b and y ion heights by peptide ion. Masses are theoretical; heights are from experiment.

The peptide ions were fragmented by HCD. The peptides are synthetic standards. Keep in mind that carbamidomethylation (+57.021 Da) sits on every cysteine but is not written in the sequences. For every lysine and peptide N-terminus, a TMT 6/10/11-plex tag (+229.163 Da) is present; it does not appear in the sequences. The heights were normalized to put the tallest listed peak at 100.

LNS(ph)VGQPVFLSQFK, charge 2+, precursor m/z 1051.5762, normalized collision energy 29
343.254 29 b1
376.276 58 y1
457.297 22 b2
523.344 19 y2
651.403 9 y3
738.435 29 y4
780.385 13 b5
851.519 14 y5
880.453 12 y13 2+
908.444 57 b6
998.587 35 y6
1194.708 100 y8
1322.767 10 y9
1364.718 12 b10
1379.788 30 y10
1478.857 11 y11

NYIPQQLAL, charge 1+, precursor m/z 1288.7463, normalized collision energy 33
316.223 2 y3
344.213 16 b1
444.282 2 y4
507.276 80 b2
620.361 100 b3
669.393 11 y6
717.413 2 b4
845.472 8 b5
945.540 3 y8
973.530 11 b6
1086.615 8 b7
1157.652 4 b8

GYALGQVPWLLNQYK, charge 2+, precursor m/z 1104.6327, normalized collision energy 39
287.192 18 b1
376.276 35 y1
450.255 37 b2
521.292 55 b3
539.339 30 y2
634.376 34 b4
645.874 1 y8 2+
667.398 17 y3
691.398 31 b5
781.441 28 y4
819.456 100 b6
894.525 18 y5
918.525 51 b7
1007.609 10 y6
1015.577 1 b8
1193.688 3 y7
1201.657 4 b9
1290.741 28 y8
1314.741 2 b10
1389.809 3 y9
1574.889 1 y11

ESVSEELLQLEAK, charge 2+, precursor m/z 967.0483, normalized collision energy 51
359.213 100 b1
376.276 20 y1
446.245 95 b2
447.313 15 y2
545.313 38 b3
576.355 5 y3
632.345 36 b4
689.440 3 y4
761.388 43 b5
890.430 39 b6
1003.515 7 b7
1116.599 1 b8

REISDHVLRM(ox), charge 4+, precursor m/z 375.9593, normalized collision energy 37
166.053 1 y1
193.639 3 b1 2+
258.161 8 b2 2+
314.703 2 b3 2+
322.154 2 y2
323.177 2 b6 3+
358.219 6 b4 2+
415.732 100 b5 2+
435.238 11 y3
484.262 15 b6 2+
515.314 2 b2
533.796 1 b7 2+
534.307 3 y4
715.430 2 b4
830.457 5 b5

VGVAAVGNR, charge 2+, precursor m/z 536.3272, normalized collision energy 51
175.119 71 y1
289.162 6 y2
329.239 30 b1
346.183 10 y3
386.260 59 b2
445.252 7 y4
485.328 82 b3
516.289 7 y5
556.366 100 b4
587.326 9 y6
627.403 39 b5
686.394 2 y7
726.471 2 b6
743.416 11 y8
783.493 1 b7

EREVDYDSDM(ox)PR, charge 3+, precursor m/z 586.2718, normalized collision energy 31
175.119 3 y1
258.161 2 b2 2+
272.172 4 y2
322.682 4 b3 2+
372.216 2 b4 2+
419.207 17 y3
429.730 88 b5 2+
511.261 3 b6 2+
568.775 46 b7 2+
612.291 4 b8 2+
621.266 14 y5
669.804 100 b9 2+
699.801 2 y11 2+
736.293 7 y6
743.322 16 b10 2+
899.356 18 y7
1014.383 2 y8